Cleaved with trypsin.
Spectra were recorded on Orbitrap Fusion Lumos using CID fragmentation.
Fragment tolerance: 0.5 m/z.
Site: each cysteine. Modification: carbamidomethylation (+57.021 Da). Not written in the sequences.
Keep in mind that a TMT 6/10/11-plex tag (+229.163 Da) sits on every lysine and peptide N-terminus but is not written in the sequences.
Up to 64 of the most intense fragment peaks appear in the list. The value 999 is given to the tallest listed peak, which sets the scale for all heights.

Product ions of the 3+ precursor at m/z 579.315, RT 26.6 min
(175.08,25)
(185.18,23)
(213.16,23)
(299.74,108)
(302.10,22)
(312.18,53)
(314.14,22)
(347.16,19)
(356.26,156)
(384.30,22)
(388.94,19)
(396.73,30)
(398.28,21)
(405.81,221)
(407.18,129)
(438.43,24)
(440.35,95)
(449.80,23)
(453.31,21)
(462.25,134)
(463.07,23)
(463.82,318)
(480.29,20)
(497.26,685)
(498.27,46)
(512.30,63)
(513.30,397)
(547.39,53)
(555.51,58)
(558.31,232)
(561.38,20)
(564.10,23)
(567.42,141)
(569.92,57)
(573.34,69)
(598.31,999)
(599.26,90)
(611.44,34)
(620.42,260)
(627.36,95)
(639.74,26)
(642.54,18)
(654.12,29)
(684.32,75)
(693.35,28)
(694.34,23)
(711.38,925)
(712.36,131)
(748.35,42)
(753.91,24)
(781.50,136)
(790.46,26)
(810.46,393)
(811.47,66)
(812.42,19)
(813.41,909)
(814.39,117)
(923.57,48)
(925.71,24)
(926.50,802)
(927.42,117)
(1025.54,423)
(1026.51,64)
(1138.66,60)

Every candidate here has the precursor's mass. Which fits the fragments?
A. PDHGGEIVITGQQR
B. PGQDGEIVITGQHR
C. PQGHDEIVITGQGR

B
Matched b and y ion counts: 4 for A, 22 for B and 3 for C.

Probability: 0.99
Peak annotations:
- 175.08: y(1)
- 299.74: y(5)²⁺
- 312.18: y(2)
- 356.26: a(2) or y(6)²⁺
- 384.30: b(2)
- 396.73: y(7)-H2O²⁺
- 405.81: y(7)²⁺
- 407.18: b(6)²⁺
- 440.35: y(3)
- 453.31: y(8)-H2O²⁺
- 462.25: y(8)²⁺
- 463.82: b(7)²⁺
- 497.26: y(4)
- 498.27: y(4)+i
- 512.30: b(3)
- 513.30: b(8)²⁺
- 555.51: y(10)²⁺
- 569.92: b(9)²⁺
- 598.31: y(5)
- 599.26: y(5)+i
- 611.44: b(10)-H2O²⁺
- 620.42: b(10)²⁺
- 627.36: b(4)
- 684.32: b(5)
- 693.35: y(6)-H2O
- 711.38: y(6)
- 712.36: y(6)+i
- 781.50: b(13)²⁺
- 810.46: y(7)
- 811.47: y(7)+i
- 813.41: b(6)
- 814.39: b(6)+i
- 923.57: y(8)
- 926.50: b(7)
- 927.42: b(7)+i
- 1025.54: b(8)
- 1026.51: b(8)+i
- 1138.66: b(9)